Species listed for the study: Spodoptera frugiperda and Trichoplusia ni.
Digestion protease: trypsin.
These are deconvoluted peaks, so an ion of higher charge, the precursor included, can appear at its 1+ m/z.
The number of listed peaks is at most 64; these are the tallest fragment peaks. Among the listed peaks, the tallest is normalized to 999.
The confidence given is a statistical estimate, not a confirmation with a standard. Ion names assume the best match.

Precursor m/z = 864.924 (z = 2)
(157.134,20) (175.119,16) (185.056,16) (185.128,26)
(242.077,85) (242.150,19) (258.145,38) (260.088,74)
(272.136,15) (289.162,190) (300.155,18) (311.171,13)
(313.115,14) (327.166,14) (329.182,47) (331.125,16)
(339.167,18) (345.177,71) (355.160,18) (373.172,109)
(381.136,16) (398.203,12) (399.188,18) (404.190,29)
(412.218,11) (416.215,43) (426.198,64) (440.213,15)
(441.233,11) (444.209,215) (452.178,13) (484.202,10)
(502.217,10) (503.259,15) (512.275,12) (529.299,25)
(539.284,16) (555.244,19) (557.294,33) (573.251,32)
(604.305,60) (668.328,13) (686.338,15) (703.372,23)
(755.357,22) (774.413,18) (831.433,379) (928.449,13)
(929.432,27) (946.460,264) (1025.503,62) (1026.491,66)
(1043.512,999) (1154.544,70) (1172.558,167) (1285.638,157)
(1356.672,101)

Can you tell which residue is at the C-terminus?
It is arginine (R).

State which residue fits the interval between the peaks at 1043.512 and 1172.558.
With a residue mass of 129.043, glutamate (E) matches the gap of 129.046.

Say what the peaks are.
175.119	y1
289.162	y2
404.190	y3
503.259	y4
604.305	y5
703.372	y6
774.413	y7
831.433	y8
416.215	y8²⁺
946.460	y9
1043.512	y10
1172.558	y11
1285.638	y12
1356.672	y13
260.088	b3
373.172	b4
444.209	b5
557.294	b6
686.338	b7
272.136	y2-NH3
928.449	y9-H2O
929.432	y9-NH3
1025.503	y10-H2O
1154.544	y11-H2O
185.056	b2-H2O
242.077	b3-H2O
355.160	b4-H2O
426.198	b5-H2O
539.284	b6-H2O
668.328	b7-H2O
345.177	a4
529.299	a6
157.134	internal LA-CO
185.128	internal LA
242.150	internal GLA
258.145	internal SGL
329.182	internal SGLA
440.213	internal PN[Deamidated]GAV

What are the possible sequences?
DSGLAIEPN[Deamidated]GAVTVDNR
ID confidence: 99%

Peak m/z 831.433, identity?
m/z 831.433 is y8: the last 8 residues (GAVTVDNR), charge 1+.

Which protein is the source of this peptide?
Apoptosis-inducing factor 3-like isoform X1 (LOC113503050, A0A7E5WIY0, Trichoplusia ni), residues 447 to 463.

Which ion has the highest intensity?
The m/z 1043.512 peak is y10, meaning the last 10 residues (PNGAVTVDNR), charge 1+.

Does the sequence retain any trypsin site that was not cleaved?
It has none.